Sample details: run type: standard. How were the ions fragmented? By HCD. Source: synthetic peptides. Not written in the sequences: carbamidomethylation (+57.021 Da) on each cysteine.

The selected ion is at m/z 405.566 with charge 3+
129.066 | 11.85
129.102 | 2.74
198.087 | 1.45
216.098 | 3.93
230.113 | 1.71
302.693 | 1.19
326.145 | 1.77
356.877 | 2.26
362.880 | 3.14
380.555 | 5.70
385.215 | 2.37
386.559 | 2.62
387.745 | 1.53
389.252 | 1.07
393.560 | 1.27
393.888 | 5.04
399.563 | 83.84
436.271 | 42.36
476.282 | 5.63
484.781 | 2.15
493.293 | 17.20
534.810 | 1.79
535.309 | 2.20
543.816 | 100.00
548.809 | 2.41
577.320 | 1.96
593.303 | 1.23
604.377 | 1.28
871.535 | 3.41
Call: GATNPGLKSLTR, 99%
Modifications: none
Elemental formula: C51H91N17O17
Share of listed intensity explained: 92%
Bonds covered: 8 of 11
Observed mass: 1213.676 Da
Residues the ladder does not order: G6-L7, L10-R12
Annotated peaks: y3 +LTR 389.25, y4 +S 476.28, y5 +K 604.38, y5++ 302.69, y7++ +GL 387.75, y8 +P 871.54, y8++ 436.27, y9++ +N 493.29, y10++ +T 543.82, y10+++ 362.88, y11+++ +A 386.56, b2 +GA 129.07, b3 +T 230.11, y9-NH3++ 484.78, y10-H2O++ 534.81, y10-NH3++ 535.31, b4-H2O 326.15, b7-H2O 593.30, precursor-H2O+++ 399.56, int TN-H2O 198.09, int TN 216.10